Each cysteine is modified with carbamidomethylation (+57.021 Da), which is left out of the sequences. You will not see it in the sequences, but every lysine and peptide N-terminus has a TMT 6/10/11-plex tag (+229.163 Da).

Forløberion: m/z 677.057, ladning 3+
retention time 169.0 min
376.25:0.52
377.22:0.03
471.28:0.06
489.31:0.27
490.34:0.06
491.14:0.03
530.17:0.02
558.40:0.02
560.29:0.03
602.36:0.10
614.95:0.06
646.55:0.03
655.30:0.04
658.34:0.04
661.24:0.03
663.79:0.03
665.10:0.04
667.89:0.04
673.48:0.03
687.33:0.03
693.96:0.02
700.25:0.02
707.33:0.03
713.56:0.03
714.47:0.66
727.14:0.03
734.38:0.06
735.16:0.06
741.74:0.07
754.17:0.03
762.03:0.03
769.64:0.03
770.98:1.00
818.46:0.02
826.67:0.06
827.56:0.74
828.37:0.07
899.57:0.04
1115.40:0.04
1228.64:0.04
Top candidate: LGLQDDEDLQALLK, high, 90%
Modifications: only the fixed ones; Calculated monoisotopic mass: 2028.1509 Da; Explained intensity: 79%; Neutral mass: 2028.149 Da
Annotated peaks:
b12 2+ 770.98
b13 2+ 827.56
b11 2+ 714.47
y1 376.25
y2 489.31
y3 602.36
b9 2+ 614.95
y2-H2O 471.28
y2 isotope 490.34
b8 1115.40
b9 1228.64
y4 673.48
y1 isotope 377.22
b8 2+ 558.40
b13-H2O 2+ 818.46

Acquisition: In terms of species, the sample is from Homo sapiens. Brain capillaries lysed in DDM buffer, sonicated, reduced/alkylated, TCA-precipitated, LysC/trypsin digested, TMT 10-plex labelled, pooled, high-pH reversed-phase fractionated into 8 fractions; LC-MS2/MS3 on Orbitrap Fusion. The proteins had been digested by trypsin. Run on Orbitrap Fusion, fragmented with CID. The fragment scans are low resolution (about ±0.5 m/z).